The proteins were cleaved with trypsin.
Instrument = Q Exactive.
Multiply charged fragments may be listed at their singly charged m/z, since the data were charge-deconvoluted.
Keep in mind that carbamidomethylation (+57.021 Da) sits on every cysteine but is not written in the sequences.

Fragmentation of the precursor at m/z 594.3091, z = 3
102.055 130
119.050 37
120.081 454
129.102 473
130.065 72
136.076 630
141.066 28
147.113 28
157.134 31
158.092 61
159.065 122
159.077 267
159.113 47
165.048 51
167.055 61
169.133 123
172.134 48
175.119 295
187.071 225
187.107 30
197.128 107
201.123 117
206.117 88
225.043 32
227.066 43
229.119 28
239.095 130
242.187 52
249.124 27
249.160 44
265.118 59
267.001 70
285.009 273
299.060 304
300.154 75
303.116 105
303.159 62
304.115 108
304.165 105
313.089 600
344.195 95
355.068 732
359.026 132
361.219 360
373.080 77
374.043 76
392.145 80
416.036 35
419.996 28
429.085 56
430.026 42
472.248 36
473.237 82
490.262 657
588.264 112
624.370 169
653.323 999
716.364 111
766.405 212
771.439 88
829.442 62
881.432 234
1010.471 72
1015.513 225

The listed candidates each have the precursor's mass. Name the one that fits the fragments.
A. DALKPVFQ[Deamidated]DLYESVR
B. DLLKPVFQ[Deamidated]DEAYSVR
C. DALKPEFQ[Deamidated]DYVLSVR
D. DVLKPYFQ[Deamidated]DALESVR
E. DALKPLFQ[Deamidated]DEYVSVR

DALKPVFQ[Deamidated]DLYESVR, choice A. Series b and y, matched ions: 12 for A, 3 for B, 4 for C, 3 for D and 4 for E.

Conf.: 99%
Ions assigned: y1 +R at 175.12; y3 +SV at 361.22; y4 +E at 490.26; y5 +Y at 653.32; y6 +L at 766.41; y7 +D at 881.43; y8 +Q[Deamidated] at 1010.47; b2 +DA at 187.07; b3 +L at 300.15; b6 +KPV at 624.37; b7 +F at 771.44; b9 +Q[Deamidated]D at 1015.51; y1-NH3 at 158.09; y3-NH3 at 344.20; y4-H2O at 472.25; y4-NH3 at 473.24; b4-NH3 2+ at 206.12; a2 at 159.08; int SV-CO at 159.11; int PV-CO at 169.13; int SV at 187.11; int PV at 197.13; int DL-CO at 201.12; int DL at 229.12; int LK at 242.19; int FQ[Deamidated]D at 392.15; int PVFQ[Deamidated]D at 588.26; E immonium at 102.06; F immonium at 120.08; Y immonium at 136.08